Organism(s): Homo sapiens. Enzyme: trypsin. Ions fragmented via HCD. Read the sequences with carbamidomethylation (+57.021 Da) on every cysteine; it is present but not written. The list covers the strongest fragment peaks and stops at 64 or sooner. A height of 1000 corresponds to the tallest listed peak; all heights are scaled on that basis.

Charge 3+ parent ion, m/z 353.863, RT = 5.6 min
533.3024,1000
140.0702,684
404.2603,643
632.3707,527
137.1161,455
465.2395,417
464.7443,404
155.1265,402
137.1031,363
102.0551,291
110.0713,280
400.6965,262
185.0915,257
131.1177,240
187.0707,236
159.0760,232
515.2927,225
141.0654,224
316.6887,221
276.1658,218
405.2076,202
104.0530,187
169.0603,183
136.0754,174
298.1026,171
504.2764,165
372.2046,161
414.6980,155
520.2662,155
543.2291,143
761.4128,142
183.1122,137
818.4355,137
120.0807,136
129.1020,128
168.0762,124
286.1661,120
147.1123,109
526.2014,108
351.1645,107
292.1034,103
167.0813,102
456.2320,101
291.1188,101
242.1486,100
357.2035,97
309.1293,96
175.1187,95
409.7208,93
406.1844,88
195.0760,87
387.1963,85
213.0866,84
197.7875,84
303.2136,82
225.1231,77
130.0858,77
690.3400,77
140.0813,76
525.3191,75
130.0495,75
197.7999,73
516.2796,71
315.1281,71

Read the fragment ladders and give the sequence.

A neutral mass of 1058.567 Da follows from the precursor at m/z 353.863 with charge 3+.

y ladder, read from the C-terminal end, beginning with water plus a proton (19.018):
y1 147.1123: +128.0945 = K
y2 303.2136: +156.1013 = R
y3 404.2603: +101.0467 = T
y4 533.3024: +129.0421 = E
y5 632.3707: +99.0683 = V
y6 761.4128: +129.0421 = E
y7 818.4355: +57.0227 = G
Interval from the last y ion to the full peptide (MH+): 241.14 = a gap consistent with L/I + Q

So far the sequence reads (241.14 Da)GEVETRK, with masses in place of the unread parts.

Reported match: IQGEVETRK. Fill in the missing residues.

IQ weighs 241.143, for the gap of 241.14.
Whole peptide: calculated 1058.572 Da, measured 1058.567.

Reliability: very high
Fragment annotation:
102.0551 Imm-E
129.1020 y(1)-H2O
130.0858 y(1)-NH3
147.1123 y(1)
225.1231 b(2)-NH3
242.1486 b(2)
303.2136 y(2)
315.1281 internal QGE
316.6887 y(5)++
372.2046 y(6)-H2O++
387.1963 internal ETR
404.2603 y(3)
409.7208 y(7)++
464.7443 y(8)-H2O++
465.2395 y(8)-NH3++
515.2927 y(4)-H2O
516.2796 y(4)-NH3
533.3024 y(4)
632.3707 y(5)
761.4128 y(6)
818.4355 y(7)